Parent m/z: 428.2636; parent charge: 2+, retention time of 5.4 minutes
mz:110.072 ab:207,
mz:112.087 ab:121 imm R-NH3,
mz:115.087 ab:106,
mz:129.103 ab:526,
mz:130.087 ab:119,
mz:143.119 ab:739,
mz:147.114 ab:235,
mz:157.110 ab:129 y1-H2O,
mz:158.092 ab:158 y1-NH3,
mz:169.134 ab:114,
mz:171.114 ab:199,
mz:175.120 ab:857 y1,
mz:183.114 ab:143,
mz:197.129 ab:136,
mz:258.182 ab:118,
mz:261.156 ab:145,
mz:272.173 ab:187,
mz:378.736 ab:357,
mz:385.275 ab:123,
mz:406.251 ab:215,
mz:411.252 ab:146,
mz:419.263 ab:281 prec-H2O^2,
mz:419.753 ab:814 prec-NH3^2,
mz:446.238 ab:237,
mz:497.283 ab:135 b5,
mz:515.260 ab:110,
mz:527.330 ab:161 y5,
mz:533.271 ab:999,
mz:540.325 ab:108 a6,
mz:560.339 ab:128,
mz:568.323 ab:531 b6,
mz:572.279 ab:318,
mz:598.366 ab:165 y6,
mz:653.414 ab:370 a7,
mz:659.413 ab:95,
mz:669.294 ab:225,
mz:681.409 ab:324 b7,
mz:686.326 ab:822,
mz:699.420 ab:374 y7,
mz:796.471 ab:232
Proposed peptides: {"RTAPAAIR": 0.99}
Chemical formula: C36H66N14O10
Monoisotopic mass: 854.5086 Da
Error: +4.7 ppm
Explained intensity: 39%
Backbone bonds with an ion: 6 of 7
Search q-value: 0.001
Taxon: Acididesulfobacillus acetoxydans
Order taken from the database: P4-A5

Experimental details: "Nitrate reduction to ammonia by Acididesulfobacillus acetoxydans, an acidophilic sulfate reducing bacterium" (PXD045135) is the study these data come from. Source species: Acididesulfobacillus acetoxydans. Conditions of this sample: strain: DSM 29876; material: cells; medium: anoxic basal medium with glycerol and yeast extract; time: mid-exponential phase; treatment: nitrate as electron acceptor (20 mM nitrate). Cleaved with trypsin. Precursors were fragmented using HCD; instrument: Orbitrap Exploris 480.